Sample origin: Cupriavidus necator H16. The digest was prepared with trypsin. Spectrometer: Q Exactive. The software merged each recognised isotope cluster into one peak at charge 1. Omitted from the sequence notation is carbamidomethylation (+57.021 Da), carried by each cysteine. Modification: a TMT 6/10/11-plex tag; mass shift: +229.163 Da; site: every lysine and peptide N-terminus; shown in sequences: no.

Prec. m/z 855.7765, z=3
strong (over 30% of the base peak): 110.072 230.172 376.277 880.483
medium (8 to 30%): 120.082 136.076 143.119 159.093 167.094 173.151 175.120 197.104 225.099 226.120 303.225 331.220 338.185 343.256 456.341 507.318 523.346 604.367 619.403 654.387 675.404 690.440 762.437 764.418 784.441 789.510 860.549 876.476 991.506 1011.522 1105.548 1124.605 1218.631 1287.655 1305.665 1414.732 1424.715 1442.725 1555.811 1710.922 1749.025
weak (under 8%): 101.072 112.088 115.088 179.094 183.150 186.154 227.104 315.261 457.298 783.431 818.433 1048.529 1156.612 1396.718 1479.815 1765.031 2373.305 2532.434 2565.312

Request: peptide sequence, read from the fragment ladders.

With a charge of 3+, the precursor at m/z 855.7765 amounts to 2564.308 Da as a neutral molecule.

Reading from the C-terminal end, the y series starts at water plus a proton (19.018):
y1 376.277: +357.259 = K(+229.16)
y2 523.346: +147.069 = F
y3 654.387: +131.041 = M
y4 783.431: +129.044 = E
y5 880.483: +97.052 = P
y6 1011.522: +131.039 = M
y7 1124.605: +113.083 = L/I
Going from the last y ion to the whole peptide (MH+): 1440.71 = a stretch of undetermined residues

b ladder, read from the N-terminal end, beginning with a proton (1.007):
b1 343.256: +342.249 = L/I with the terminal +229.16
b2 457.298: +114.042 = N
b3 604.367: +147.069 = F
b4 675.404: +71.037 = A
b5 762.437: +87.033 = S
b? 876.476: +114.039 = maybe N, or G + G

From b 876.476, y 1124.605 and the neutral mass: 565.24 = a stretch of undetermined residues

Sequence with mass gaps: LNFAS[114.039][565.24]LMPEMFK. Any L could be I.

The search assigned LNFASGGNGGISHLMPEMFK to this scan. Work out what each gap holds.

GG weighs 114.043, for the gap of 114.039.
NGGISH weighs 565.261, for the gap of 565.24.
Calculated mass 2564.329 Da; observed 2564.308 Da.

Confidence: 0.90
Fragment matches: y1 +K = 376.277; y2 +F = 523.346; y3 +M = 654.387; y4 +E = 783.431; y5 +P = 880.483; y6 +M = 1011.522; y7 +L = 1124.605; b1 +L = 343.256; b2 +N = 457.298; b3 +F = 604.367; b4 +A = 675.404; b5 +S = 762.437; b7 +GG = 876.476; b12-NH3 = 1287.655; b13-NH3 = 1424.715; a1 = 315.261; internal ISH = 338.185; H immonium = 110.072; F immonium = 120.082; tag ion = 230.172